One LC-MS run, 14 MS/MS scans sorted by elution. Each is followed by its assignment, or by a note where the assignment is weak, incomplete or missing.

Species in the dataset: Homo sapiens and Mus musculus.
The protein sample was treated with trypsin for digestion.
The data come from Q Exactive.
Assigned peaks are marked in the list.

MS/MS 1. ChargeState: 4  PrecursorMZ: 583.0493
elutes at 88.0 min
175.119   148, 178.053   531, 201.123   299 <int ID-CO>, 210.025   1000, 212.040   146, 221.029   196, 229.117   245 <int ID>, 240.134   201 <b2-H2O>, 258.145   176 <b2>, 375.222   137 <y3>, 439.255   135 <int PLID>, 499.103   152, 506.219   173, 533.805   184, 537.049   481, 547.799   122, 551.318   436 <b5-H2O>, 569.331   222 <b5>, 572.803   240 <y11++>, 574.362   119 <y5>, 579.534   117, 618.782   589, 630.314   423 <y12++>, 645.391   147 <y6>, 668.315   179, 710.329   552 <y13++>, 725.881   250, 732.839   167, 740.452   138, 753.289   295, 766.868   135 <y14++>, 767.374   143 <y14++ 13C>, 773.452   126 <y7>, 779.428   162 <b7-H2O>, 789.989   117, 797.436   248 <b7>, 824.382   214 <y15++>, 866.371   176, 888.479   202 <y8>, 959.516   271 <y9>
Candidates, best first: {"EKTPLIDLC[Carbamidomethyl]DGQADQAAKVEK": 0.99}
Bonds covered: 13 of 20
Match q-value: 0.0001

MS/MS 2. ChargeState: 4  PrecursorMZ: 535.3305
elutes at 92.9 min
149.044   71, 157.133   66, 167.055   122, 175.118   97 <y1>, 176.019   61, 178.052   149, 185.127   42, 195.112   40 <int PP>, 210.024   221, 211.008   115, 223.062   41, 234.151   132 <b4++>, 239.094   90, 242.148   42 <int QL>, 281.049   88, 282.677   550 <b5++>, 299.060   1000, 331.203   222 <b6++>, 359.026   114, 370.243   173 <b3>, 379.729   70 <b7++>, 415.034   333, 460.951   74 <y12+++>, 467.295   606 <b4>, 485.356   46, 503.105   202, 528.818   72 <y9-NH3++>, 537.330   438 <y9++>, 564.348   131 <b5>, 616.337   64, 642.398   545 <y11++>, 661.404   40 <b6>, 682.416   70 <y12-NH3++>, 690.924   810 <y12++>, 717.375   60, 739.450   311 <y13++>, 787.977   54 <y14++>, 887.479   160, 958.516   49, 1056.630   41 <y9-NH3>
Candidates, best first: {"KQLPPPPPPIPPPRPLIQR": 0.90}
Bonds covered: 8 of 18
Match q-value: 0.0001

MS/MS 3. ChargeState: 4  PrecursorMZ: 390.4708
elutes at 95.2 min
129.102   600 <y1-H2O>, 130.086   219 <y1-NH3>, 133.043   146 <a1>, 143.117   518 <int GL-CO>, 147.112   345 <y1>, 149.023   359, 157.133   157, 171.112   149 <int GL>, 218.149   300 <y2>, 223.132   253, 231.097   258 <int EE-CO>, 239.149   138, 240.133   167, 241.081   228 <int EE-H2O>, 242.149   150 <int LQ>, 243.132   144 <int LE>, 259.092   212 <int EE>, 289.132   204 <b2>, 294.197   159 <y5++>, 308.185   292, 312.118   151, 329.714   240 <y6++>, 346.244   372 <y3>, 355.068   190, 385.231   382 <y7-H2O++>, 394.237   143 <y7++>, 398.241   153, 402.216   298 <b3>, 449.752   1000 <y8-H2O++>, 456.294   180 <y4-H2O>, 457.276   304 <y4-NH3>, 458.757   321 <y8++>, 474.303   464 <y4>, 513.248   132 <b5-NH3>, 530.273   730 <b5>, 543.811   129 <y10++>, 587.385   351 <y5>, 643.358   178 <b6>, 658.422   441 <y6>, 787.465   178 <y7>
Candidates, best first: {"C[Carbamidomethyl]KLAGLEEALQKAK": 0.99}
Bonds covered: 12 of 13
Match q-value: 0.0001

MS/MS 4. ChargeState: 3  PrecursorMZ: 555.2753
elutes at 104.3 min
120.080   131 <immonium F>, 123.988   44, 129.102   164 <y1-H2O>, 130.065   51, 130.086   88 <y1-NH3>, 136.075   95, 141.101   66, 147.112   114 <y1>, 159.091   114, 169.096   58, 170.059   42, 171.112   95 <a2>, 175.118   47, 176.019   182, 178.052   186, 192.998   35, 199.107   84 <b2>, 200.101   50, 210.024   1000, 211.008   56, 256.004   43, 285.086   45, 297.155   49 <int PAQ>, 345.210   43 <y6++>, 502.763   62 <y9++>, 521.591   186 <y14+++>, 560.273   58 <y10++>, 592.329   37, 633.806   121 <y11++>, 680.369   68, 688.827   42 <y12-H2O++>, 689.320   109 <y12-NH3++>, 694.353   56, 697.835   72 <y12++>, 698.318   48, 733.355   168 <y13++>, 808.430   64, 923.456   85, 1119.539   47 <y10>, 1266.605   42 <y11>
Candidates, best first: {"TPAQFDADELRAAMK": 0.99}
Bonds covered: 8 of 14
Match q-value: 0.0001

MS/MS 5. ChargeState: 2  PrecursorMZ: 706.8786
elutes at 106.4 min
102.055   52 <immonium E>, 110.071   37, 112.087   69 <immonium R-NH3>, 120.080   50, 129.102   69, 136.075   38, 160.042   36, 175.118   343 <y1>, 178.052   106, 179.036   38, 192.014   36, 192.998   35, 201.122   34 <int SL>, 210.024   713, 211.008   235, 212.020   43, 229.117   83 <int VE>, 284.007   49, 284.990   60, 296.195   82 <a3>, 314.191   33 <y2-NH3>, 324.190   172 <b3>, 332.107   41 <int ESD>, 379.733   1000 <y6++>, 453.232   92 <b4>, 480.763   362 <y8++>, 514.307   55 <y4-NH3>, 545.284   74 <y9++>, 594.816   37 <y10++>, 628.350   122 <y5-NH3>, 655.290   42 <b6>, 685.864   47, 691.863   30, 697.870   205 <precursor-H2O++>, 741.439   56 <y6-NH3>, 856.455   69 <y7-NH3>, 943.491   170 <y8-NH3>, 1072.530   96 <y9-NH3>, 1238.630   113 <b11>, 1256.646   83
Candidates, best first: {"[Gln->pyro-Glu]-QLVESDINSLRR": 0.90}
Bonds covered: 5 of 11
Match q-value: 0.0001

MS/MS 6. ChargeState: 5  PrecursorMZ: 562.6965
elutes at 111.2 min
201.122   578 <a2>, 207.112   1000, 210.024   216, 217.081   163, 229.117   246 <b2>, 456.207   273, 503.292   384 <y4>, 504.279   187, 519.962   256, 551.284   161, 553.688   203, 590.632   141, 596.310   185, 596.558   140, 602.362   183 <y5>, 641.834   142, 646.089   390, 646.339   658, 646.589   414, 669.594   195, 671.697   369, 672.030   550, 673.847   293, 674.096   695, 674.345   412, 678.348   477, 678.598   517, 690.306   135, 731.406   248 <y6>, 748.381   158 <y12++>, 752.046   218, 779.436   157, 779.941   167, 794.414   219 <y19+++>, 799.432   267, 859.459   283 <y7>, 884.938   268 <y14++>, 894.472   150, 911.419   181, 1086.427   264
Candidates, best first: {"VESLKEELIC[Carbamidomethyl]LKQNHEQEVNTLR": 0.45, "VESLKEELLC[Carbamidomethyl]LKQNHEQEVNTLR": 0.45}
The I/L forms fit the peaks equally well.

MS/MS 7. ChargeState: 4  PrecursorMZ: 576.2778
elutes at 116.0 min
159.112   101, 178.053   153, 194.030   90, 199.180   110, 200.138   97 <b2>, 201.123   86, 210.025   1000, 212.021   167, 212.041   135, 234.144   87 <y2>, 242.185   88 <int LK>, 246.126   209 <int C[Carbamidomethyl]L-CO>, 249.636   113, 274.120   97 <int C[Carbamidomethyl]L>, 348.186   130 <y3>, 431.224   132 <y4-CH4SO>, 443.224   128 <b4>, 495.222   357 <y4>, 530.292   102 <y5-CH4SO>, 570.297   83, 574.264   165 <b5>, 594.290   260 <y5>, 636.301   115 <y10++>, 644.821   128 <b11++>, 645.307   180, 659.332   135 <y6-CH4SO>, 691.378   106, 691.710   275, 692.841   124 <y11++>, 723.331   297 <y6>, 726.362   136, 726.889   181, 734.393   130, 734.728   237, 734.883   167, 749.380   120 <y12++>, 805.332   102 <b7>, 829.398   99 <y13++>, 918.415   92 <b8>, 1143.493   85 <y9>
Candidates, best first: {"AKQDMAC[Carbamidomethyl]LLKEYQEVM[Oxidation]NSK": 0.99}
Bonds covered: 14 of 18
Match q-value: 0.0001

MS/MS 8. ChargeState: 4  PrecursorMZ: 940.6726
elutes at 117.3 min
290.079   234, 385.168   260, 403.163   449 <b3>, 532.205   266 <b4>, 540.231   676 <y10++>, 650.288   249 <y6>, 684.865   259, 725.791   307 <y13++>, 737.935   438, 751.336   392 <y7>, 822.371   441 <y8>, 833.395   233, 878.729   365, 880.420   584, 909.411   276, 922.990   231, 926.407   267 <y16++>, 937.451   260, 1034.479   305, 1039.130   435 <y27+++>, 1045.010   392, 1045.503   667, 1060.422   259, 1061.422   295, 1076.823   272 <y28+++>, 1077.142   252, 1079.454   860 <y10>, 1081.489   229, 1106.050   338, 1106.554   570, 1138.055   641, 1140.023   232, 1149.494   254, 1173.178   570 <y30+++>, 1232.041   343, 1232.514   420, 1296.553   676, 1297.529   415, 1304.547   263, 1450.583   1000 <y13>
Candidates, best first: {"LEC[Carbamidomethyl]EINTYRGLLDSEDC[Carbamidomethyl]KLPC[Carbamidomethyl]NPC[Carbamidomethyl]ATTNAC[Carbamidomethyl]GK": 0.90}
Bonds covered: 10 of 31
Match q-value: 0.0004

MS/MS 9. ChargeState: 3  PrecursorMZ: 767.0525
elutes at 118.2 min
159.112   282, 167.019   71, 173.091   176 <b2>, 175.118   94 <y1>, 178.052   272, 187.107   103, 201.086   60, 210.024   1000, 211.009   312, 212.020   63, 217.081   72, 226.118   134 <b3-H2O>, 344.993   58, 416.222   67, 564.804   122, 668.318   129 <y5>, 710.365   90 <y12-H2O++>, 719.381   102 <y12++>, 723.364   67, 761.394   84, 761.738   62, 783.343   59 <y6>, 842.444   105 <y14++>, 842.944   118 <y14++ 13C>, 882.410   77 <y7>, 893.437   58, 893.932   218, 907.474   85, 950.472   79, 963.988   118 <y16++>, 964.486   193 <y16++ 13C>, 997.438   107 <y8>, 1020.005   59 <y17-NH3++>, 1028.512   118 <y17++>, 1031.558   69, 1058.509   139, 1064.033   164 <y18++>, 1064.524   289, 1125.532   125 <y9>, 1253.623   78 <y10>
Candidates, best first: {"ATAENEFVALKKDVDC[Carbamidomethyl]AYVR": 0.99}
Bonds covered: 12 of 19
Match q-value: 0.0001

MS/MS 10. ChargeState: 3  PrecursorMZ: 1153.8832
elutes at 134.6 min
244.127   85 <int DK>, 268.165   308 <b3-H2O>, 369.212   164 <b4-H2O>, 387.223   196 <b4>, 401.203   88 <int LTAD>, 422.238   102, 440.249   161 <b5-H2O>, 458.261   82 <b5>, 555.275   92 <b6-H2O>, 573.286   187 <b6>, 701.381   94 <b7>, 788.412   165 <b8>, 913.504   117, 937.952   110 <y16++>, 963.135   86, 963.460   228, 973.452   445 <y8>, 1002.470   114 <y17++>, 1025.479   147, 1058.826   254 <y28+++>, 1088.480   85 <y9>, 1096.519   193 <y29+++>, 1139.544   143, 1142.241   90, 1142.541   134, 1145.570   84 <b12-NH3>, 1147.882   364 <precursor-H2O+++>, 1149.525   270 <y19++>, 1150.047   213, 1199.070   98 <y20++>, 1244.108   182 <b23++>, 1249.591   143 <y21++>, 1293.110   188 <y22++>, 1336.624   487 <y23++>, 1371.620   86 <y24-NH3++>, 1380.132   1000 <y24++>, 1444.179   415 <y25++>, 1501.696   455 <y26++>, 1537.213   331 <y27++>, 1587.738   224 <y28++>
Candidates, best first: {"ATLTADKSSSTVYMELSRLTSEDSAVYFC[Carbamidomethyl]AR": 0.90}
Bonds covered: 15 of 30
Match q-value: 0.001

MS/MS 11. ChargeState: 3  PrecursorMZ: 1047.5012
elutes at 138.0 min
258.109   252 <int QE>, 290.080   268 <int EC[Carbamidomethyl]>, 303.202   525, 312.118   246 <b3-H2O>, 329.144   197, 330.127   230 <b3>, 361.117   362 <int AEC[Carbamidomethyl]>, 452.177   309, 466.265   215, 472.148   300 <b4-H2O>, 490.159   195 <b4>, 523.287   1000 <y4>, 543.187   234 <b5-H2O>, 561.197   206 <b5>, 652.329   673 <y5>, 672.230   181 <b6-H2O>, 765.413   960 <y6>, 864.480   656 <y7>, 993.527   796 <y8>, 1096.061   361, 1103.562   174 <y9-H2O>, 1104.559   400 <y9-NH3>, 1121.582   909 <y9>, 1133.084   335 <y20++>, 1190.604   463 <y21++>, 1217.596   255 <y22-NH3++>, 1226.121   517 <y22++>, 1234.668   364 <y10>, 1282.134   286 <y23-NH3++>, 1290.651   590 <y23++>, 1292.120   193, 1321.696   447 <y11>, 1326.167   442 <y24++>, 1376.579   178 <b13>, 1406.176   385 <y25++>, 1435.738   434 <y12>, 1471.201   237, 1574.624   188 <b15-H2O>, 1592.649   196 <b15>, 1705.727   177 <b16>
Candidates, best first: {"EAEC[Carbamidomethyl]AEADSGRLSSELNSLQEVLEGYKR": 0.99}
Bonds covered: 17 of 27
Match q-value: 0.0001

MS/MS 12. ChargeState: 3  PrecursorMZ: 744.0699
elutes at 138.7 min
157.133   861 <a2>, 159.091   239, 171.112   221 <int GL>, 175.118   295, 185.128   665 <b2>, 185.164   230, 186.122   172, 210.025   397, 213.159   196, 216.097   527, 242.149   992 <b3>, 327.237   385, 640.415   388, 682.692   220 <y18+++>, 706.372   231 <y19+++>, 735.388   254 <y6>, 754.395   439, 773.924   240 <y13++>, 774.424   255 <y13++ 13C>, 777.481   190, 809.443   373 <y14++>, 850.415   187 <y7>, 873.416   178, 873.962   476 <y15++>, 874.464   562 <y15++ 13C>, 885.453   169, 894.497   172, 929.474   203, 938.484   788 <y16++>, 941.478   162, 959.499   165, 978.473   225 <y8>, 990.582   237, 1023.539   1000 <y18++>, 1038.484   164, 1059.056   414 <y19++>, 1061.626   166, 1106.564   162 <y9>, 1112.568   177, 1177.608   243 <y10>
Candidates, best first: {"LAGLEEALQKAKQDMAC[Carbamidomethyl]LLK": 0.99}
Bonds covered: 12 of 19
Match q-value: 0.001

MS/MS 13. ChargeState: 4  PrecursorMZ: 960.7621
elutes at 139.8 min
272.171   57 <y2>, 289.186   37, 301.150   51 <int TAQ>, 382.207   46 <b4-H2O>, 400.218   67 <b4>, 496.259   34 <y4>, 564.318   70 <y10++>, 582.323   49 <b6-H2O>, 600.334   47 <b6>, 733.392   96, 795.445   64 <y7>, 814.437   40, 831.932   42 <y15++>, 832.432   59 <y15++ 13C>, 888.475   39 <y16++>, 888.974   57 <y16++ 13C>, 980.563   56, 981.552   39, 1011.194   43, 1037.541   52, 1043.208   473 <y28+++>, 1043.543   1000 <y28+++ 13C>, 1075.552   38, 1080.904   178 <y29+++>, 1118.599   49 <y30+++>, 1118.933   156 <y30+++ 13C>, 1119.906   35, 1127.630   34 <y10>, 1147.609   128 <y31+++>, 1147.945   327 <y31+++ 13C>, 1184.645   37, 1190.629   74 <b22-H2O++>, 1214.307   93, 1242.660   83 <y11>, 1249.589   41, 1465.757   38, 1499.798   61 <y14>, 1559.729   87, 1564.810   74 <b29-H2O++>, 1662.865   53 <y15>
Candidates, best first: {"VTAQSIIPGILERDQEQSVIYGSIDFGKTVVSHPR": 0.90}
Bonds covered: 12 of 34
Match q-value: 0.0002

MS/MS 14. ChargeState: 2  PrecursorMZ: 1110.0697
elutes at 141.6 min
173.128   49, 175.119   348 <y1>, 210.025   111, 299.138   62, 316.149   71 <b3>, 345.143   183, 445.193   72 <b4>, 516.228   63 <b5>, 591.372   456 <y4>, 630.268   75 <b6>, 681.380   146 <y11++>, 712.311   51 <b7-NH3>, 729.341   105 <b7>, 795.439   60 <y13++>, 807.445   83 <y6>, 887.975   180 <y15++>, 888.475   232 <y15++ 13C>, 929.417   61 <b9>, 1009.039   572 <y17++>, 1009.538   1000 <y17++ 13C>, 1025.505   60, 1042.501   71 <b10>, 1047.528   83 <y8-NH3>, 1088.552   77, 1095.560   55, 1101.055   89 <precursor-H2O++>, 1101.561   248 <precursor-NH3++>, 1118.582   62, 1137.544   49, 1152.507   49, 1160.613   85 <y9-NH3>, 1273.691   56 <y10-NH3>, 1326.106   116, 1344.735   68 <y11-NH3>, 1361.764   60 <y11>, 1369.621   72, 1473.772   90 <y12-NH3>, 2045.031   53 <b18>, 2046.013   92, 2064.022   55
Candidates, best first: {"SDLEANVEALIQETDFLRR": 0.98}
Bonds covered: 12 of 18
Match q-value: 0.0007